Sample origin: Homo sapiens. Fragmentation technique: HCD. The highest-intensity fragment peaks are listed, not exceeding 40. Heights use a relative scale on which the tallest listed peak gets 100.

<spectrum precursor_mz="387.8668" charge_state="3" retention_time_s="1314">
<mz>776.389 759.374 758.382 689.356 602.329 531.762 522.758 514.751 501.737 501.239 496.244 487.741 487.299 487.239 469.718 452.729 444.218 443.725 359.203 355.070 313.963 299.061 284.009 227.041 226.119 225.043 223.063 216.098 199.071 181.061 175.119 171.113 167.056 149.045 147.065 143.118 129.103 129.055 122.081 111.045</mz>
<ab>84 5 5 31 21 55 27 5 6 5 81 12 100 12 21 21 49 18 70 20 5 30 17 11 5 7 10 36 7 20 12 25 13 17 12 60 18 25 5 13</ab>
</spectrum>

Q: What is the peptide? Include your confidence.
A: VASQSSDKPSR, probability 0.99

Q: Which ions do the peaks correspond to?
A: 143.118: a2, 171.113: b2, 175.119: y1, 216.098: internal SQ, 359.203: y3, 443.725: y8-H2O^2, 444.218: y8-NH3^2, 452.729: y8^2, 487.239: y9-H2O^2, 487.299: y4, 487.741: y9-H2O^2 M+1, 496.244: y9^2, 522.758: y10-H2O^2, 531.762: y10^2, 602.329: y5, 689.356: y6, 758.382: y7-H2O, 776.389: y7

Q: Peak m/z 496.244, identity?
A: That peak, m/z 496.244, is y9^2: the last 9 residues (SQSSDKPSR), charge 2+.

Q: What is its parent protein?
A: Cell division cycle-associated protein 3 (CDCA3, Q99618), residues 163 to 173.

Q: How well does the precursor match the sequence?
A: theoretical_mz=387.8668; error=0.0 ppm.